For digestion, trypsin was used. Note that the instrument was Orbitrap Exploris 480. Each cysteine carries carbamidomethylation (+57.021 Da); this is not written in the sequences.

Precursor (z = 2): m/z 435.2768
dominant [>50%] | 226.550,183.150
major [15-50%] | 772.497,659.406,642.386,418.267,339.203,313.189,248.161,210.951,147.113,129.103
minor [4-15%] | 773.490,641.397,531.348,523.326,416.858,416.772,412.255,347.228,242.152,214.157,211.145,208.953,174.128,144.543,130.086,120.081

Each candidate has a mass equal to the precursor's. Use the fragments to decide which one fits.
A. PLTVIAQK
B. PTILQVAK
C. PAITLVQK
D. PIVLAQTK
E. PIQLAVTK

E. Matches (b and y ions) = 4 for A, 2 for B, 2 for C, 5 for D and 10 for E.

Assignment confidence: 0.99
Annotated peaks: y1-H2O (129.103), y1-NH3 (130.086), y1 (147.113), a2 (183.150), b2 (211.145), internal IQ-CO (214.157), internal IQ (242.152), y2 (248.161), internal QLA (313.189), b3 (339.203), y3 (347.228), internal QLAV (412.255), y4 (418.267), b5 (523.326), y5 (531.348), y6-H2O (641.397), y6-NH3 (642.386), y6 (659.406), y7 (772.497)